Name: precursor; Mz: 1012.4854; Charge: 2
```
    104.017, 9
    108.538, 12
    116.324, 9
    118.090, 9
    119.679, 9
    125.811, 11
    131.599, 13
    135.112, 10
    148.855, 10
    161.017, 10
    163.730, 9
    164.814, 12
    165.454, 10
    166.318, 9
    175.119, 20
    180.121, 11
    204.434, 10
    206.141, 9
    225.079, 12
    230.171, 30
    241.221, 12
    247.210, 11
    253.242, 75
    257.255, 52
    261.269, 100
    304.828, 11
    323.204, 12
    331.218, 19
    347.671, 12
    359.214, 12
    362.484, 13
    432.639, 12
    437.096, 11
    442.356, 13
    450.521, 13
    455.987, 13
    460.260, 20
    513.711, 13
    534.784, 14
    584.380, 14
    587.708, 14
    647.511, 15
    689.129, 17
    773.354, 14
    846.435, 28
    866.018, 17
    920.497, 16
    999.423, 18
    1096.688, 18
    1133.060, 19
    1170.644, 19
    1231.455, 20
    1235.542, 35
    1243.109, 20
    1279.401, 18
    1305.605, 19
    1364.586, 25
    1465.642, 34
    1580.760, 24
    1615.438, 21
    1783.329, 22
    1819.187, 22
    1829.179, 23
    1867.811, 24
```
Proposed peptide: [TMT6plex]-ETVTEGFENMYTAFR - 0.99
Elemental formula: C87[13C]4H135N20[15N]O29S; Share of listed intensity explained: 19%; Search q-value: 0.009; Species: Mytilus galloprovincialis; Observed mass: 2022.956 Da; Order not shown by the fragments: F7-F14
Matched peaks: y(10) (1235.542), y(12) (1465.642), intact tag (230.171), b(6) (846.435), y(11) (1364.586), y(1) (175.119), b(2) (460.260), a(1) (331.218), b(1) (359.214)

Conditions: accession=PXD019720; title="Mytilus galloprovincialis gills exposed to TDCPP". The material is from Mytilus galloprovincialis. Sample details: run type: fraction series; material: gills; mixed conditions: control, solvent control (acetone) and TDCPP 10 µg/L at 7 and 28 days; extract: high pH reversed-phase peptide fraction; fraction: fraction 4. Proteins were proteolysed with trypsin. Instrument of acquisition: LTQ Orbitrap Elite.